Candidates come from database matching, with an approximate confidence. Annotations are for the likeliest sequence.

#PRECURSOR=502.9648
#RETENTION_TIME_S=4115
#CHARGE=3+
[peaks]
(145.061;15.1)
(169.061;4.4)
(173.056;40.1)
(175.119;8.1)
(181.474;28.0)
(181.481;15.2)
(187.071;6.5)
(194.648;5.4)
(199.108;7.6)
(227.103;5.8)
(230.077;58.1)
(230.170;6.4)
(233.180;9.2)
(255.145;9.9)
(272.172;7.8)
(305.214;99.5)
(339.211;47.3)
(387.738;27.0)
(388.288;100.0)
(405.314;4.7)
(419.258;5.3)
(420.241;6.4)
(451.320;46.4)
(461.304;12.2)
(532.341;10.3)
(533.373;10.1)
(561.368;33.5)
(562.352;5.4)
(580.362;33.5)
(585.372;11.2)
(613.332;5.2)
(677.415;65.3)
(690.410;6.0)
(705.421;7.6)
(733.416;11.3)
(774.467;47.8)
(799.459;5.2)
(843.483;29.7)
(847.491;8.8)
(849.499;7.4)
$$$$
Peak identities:
- intact tag, 305.214
- y3(2+), 339.211
- y4(2+), 387.738
- y1, 451.320
- y2-18, 562.352
- y2, 580.362
- y3, 677.415
- a3, 705.421
- b3, 733.416
- y4, 774.467
Top candidate: (tmtpro)-ELWPPEK(tmtpro)
Estimated probability: 90%
Chemical formula: C59[13C]14H113N11[15N]4O18 | Error: -0.9 ppm | Intensity explained: 45% | Cleavages seen: 4 of 6 | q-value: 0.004 | Source protein: Protein PET100 homolog, mitochondrial (PET100, P0DJ07) | Location: 40-46 | Organism: Homo sapiens | Neutral mass: 1505.873 Da

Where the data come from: The study covers Homo sapiens and Mus musculus. Sample conditions: run type: fraction series; material: hippocampus; tmt channels: wild type and Crbn knockout mice (4 each); fraction: 10. Proteins were cut into peptides with trypsin. Acquisition details: instrument Orbitrap Eclipse, fragmentation HCD.